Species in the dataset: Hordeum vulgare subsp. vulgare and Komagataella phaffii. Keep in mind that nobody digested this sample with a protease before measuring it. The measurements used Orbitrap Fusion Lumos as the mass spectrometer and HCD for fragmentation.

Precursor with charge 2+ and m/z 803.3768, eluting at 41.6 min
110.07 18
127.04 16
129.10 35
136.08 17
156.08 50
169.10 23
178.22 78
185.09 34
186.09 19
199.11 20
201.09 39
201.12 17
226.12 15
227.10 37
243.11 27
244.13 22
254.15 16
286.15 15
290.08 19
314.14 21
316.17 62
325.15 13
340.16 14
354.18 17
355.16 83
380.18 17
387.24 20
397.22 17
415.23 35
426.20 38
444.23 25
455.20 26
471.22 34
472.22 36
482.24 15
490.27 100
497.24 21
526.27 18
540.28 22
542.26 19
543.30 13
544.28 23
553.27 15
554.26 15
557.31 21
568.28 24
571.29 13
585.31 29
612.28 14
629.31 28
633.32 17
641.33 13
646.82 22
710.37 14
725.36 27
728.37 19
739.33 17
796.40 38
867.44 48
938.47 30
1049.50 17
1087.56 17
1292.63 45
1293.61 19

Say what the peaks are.
110.07	imm H
156.08	y1
185.09	b2
314.14	b3
355.16	internal PEQ
397.22	y4
426.20	internal PEQA
497.24	internal PEQAA
526.27	y5
646.82	y13(2+)
725.36	y7
739.33	b7
796.40	y8
867.44	y9
938.47	y10
1049.50	y11-NH3
1292.63	y13

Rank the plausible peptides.
- (+42.01)-AAEPEQAAAAQEAAVH | near certain, 99%

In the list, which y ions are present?
y1, y4, y5, y7, y8, y9, y10 and y13.

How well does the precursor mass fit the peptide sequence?
Since the calculated m/z is 803.3788, the error works out to -2.5 ppm.

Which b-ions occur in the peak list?
b2, b3 and b7.

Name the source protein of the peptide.
Predicted protein (F2CYT7, Hordeum vulgare), residues 32 to 47; it is shared, with other genes numbering 3.